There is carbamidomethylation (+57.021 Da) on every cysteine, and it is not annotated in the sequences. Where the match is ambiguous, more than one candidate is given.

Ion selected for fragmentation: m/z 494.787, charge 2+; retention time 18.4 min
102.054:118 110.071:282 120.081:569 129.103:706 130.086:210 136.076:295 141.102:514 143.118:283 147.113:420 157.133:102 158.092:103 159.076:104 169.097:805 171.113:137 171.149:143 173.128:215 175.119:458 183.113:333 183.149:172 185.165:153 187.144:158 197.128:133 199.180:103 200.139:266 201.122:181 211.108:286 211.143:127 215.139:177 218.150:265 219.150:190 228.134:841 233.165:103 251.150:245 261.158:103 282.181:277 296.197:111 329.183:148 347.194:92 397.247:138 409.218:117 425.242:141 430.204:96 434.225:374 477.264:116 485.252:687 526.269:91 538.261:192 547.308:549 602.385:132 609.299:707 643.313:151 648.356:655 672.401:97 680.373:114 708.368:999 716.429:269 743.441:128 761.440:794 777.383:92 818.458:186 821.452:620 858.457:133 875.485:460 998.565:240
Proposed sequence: LNLTLSEAK
Confidence: 99%
Molecular formula: C43H77N11O15; From protein: diguanylate cyclase (VC_0900, Q9KTK2); Order not shown by the fragments: none
Peak assignments: 228.134 b2, 761.440 y7, 129.103 y1-18, 648.356 y6, 547.308 y5, 875.485 y8, 147.113 y1, 434.225 y4, 211.108 b2-17, 200.139 a2, 218.150 y2, 130.086 y1-17, 201.122 y2-17, 329.183 y3-18, 425.242 b4-17, 858.457 y8-17, 102.054 imm. E, 347.194 y3

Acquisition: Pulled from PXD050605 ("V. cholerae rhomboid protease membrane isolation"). Species of origin: Vibrio cholerae O1 biovar El Tor str. N16961. The enzyme used for digestion was trypsin. Data were collected on Orbitrap Fusion Lumos.